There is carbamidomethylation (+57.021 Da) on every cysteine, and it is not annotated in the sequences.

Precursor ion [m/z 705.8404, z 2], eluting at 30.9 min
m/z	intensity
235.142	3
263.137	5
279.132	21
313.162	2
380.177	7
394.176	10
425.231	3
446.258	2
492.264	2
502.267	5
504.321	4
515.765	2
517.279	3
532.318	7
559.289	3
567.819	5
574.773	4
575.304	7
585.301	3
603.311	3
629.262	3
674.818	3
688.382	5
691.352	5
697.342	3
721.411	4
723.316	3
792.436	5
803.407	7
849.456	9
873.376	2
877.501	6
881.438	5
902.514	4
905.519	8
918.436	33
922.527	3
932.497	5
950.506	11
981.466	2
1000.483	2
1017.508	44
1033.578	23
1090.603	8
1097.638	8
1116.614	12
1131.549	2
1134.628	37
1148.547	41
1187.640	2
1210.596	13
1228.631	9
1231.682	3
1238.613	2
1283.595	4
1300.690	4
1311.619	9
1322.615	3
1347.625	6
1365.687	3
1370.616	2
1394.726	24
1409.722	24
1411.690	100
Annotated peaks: 235.142 a2, 263.137 b2, 394.176 b3, 446.258 y4, 574.773 y10++, 575.304 y5, 688.382 y6, 697.342 parent-NH3++, 803.407 y7, 918.436 y8, 1000.483 y9-NH3, 1017.508 y9, 1148.547 y10, 1311.619 y11
Candidate sequences:
1) VYMVDDIEGIEK: 0.99
Modifications: none
Formula: C62H99N13O22S
Calculated mass: 1409.6748 Da
Precursor error: -6.1 ppm
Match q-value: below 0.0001
Protein's organism: Periconia digitata
Neutral mass: 1409.666 Da
Order not shown by the fragments: G9-K12

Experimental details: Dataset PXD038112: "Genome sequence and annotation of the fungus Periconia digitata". Species: Periconia digitata. The sample: strain: Y3 (CNCM I-4278); material: mycelium. Digestion of the proteins employed trypsin. Run on timsTOF Pro.